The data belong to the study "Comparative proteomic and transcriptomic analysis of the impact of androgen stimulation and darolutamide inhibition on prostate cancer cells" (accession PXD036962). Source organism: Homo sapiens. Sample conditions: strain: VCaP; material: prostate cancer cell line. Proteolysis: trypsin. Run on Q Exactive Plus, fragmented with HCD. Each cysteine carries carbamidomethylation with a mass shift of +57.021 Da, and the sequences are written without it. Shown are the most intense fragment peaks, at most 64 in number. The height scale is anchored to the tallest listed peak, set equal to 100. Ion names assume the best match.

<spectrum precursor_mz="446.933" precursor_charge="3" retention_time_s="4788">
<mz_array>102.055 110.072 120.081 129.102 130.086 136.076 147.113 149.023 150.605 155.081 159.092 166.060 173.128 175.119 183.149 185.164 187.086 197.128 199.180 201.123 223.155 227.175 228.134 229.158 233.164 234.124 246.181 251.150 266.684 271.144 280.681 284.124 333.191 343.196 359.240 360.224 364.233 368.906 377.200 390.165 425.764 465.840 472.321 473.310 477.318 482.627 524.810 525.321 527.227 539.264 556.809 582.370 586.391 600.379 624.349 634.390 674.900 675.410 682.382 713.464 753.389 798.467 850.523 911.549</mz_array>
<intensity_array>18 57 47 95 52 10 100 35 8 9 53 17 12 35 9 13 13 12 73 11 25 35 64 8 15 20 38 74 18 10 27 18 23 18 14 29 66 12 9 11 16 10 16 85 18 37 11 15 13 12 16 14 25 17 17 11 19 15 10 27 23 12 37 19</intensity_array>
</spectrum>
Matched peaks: y1 (147.113), y2 (246.181), y3 (360.224), y4 (473.310), y5 (586.391), y9^2 (556.809), b2 (227.175), b3 (364.233), b4 (477.318), b5 (624.349), b6 (753.389), b6^2 (377.200), y1-H2O (129.102), y1-NH3 (130.086), y2-NH3 (229.158), y3-NH3 (343.196), y7-CH4SO (798.467), y8-CH4SO (911.549), y9-CH4SO^2 (524.810), a2 (199.180), int. LM[Oxidation]E (390.165), int. HLM[Oxidation]E (527.227), imm. E (102.055), imm. H (110.072)
Best match: LLHLM[Oxidation]EILNVK (prob. 0.99)
Molecular formula: C61H107N15O16S; Monoisotopic mass: 1337.7741 Da; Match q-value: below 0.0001; Observed mass: 1337.777 Da; Order not fixed by the main ion series: none